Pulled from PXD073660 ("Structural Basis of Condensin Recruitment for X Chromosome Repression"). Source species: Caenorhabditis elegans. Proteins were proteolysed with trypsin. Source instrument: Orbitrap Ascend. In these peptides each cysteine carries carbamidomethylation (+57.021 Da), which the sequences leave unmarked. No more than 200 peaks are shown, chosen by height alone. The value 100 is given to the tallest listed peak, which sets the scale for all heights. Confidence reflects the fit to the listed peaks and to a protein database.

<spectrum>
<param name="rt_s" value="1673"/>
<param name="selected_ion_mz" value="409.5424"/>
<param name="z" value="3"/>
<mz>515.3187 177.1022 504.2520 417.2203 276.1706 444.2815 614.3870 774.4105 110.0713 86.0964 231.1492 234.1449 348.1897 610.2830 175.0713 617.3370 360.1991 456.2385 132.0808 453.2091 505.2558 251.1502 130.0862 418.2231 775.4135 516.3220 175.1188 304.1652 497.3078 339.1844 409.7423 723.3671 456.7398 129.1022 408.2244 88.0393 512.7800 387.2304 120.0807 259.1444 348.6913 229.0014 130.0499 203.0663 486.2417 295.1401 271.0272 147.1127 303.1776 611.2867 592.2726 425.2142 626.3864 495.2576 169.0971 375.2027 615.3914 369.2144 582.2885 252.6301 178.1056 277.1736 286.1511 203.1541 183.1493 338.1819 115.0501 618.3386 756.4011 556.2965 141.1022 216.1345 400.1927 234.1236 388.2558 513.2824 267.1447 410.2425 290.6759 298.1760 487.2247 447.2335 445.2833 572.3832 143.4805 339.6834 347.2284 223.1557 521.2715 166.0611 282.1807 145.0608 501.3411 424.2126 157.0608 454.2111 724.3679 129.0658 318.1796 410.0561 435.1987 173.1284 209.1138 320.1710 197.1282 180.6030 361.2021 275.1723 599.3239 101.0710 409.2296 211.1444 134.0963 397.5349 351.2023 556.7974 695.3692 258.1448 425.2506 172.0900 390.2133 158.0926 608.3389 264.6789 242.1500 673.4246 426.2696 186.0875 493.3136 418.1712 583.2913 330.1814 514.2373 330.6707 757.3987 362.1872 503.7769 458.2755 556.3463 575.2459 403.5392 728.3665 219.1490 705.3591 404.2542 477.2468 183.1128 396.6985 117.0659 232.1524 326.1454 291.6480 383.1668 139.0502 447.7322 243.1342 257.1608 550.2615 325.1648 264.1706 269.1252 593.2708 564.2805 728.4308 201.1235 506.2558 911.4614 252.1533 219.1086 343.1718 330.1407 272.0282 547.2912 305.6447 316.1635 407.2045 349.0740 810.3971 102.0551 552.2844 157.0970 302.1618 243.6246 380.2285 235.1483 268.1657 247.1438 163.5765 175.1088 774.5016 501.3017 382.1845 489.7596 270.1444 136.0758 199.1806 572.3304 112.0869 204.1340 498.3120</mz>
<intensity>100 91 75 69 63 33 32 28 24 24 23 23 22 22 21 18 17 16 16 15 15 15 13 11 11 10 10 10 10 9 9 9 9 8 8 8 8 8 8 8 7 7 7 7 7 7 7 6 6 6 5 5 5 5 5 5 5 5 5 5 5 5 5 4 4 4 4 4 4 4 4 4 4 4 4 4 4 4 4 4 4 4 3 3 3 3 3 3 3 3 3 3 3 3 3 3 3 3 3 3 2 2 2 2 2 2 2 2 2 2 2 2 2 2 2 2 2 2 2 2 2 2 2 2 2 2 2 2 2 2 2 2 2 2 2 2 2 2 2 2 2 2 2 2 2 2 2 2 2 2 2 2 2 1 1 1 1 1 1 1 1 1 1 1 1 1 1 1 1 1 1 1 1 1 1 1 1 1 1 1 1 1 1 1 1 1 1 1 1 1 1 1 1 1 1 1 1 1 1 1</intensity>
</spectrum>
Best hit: (+28.03)-DSLHELSGGQR
Confidence: 0.90
Mods: dimethylation on the N-terminus; Chemical formula: C50H83N17O19; Calculated mass: 1225.6051 Da; Precursor mass error: +0.2 ppm; Explained intensity: 30%; Bonds covered: 6 of 10; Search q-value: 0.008; Protein: Mitotic chromosome and X-chromosome-associated protein mix-1 (mix-1, Q09591); Position in protein: 1095-1105; Precursor neutral mass: 1225.605 Da
Assigned peaks: 504.25 (y5), 417.22 (y4), 110.07 (imm H), 86.10 (imm L/I), 610.28 (b5), 617.34 (y6), 360.20 (y3), 505.26 (y5 isotope), 418.22 (y4 isotope), 175.12 (y1), 723.37 (b6), 88.04 (imm D), 486.24 (y5-H2O), 303.18 (y2), 611.29 (b5 isotope), 592.27 (b5-H2O), 582.29 (a5), 252.63 (y5++), 286.15 (y2-NH3), 338.18 (int. SLH), 618.34 (y6 isotope), 400.19 (y4-NH3), 487.22 (y5-NH3), 724.37 (b6 isotope), 209.11 (y4++), 320.17 (int. SLH-H2O), 180.60 (y3++), 361.20 (y3 isotope), 599.32 (y6-H2O), 101.07 (imm Q), 695.37 (a6), 258.14 (int. LSG), 172.09 (y3-NH3++), 158.09 (y1-NH3), 583.29 (a5 isotope), 362.19 (b6++), 403.54 (parent-H2O+++), 728.37 (y7-H2O), 705.36 (b6-H2O), 396.70 (b7-H2O++), 593.27 (b5-H2O isotope), 506.26 (y5 2nd isotope), 343.17 (y3-NH3), 330.14 (int. SGGQ), 305.64 (b5++), 810.40 (b7), 102.06 (imm E), 243.62 (y5-H2O++), 489.76 (y9-H2O++), 112.09 (imm R-NH3)